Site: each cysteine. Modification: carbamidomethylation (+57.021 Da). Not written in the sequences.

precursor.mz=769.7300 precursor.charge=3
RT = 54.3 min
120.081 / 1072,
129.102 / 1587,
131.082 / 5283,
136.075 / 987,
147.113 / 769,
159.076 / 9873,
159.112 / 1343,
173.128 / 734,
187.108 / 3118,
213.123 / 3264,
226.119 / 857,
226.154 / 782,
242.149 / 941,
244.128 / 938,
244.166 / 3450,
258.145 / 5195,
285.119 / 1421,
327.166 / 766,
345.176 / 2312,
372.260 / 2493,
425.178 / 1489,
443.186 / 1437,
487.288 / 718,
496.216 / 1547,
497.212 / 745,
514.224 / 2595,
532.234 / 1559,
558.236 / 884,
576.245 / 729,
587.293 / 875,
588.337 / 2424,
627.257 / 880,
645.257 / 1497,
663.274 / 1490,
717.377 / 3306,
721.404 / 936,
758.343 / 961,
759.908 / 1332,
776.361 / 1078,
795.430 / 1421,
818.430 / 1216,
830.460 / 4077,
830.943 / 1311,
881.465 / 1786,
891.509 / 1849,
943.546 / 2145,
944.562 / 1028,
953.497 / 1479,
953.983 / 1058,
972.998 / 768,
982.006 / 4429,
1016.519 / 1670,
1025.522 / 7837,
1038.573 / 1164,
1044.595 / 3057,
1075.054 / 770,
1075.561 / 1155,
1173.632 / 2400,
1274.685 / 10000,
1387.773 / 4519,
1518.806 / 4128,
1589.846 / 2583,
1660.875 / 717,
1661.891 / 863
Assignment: SAVSGGSTAAMITETIIETDKPK
Match confidence: 99%
Chemical formula: C97H167N25O37S | Explained intensity: 75% | Measured neutral mass: 2306.168 Da
Peak annotations:
120.081 / 1072 <n/a>,
129.102 / 1587 <y(1)-H2O>,
131.082 / 5283 <a(2)>,
136.075 / 987 <n/a>,
147.113 / 769 <y(1)>,
159.076 / 9873 <b(2)>,
159.112 / 1343 <int VS-CO>,
173.128 / 734 <n/a>,
187.108 / 3118 <int VS>,
213.123 / 3264 <n/a>,
226.119 / 857 <n/a>,
226.154 / 782 <y(2)-H2O>,
242.149 / 941 <n/a>,
244.128 / 938 <int DK>,
244.166 / 3450 <y(2)>,
258.145 / 5195 <b(3)>,
285.119 / 1421 <n/a>,
327.166 / 766 <b(4)-H2O>,
345.176 / 2312 <b(4)>,
372.260 / 2493 <y(3)>,
425.178 / 1489 <n/a>,
443.186 / 1437 <n/a>,
487.288 / 718 <y(4)>,
496.216 / 1547 <n/a>,
497.212 / 745 <n/a>,
514.224 / 2595 <n/a>,
532.234 / 1559 <n/a>,
558.236 / 884 <n/a>,
576.245 / 729 <n/a>,
587.293 / 875 <n/a>,
588.337 / 2424 <y(5)>,
627.257 / 880 <n/a>,
645.257 / 1497 <n/a>,
663.274 / 1490 <n/a>,
717.377 / 3306 <y(6)>,
721.404 / 936 <n/a>,
758.343 / 961 <n/a>,
759.908 / 1332 <y(13)++>,
776.361 / 1078 <n/a>,
795.430 / 1421 <y(14)++>,
818.430 / 1216 <n/a>,
830.460 / 4077 <y(7)>,
830.943 / 1311 <y(15)++>,
881.465 / 1786 <y(16)++>,
891.509 / 1849 <n/a>,
943.546 / 2145 <y(8)>,
944.562 / 1028 <n/a>,
953.497 / 1479 <y(18)++>,
953.983 / 1058 <n/a>,
972.998 / 768 <y(19)-H2O++>,
982.006 / 4429 <y(19)++>,
1016.519 / 1670 <y(20)-H2O++>,
1025.522 / 7837 <y(20)++>,
1038.573 / 1164 <n/a>,
1044.595 / 3057 <y(9)>,
1075.054 / 770 <y(21)++>,
1075.561 / 1155 <y(21)++ isotope>,
1173.632 / 2400 <y(10)>,
1274.685 / 10000 <y(11)>,
1387.773 / 4519 <y(12)>,
1518.806 / 4128 <y(13)>,
1589.846 / 2583 <y(14)>,
1660.875 / 717 <y(15)>,
1661.891 / 863 <y(15) isotope>

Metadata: The sample under study is from Homo sapiens. MS2 fragmentation method: HCD.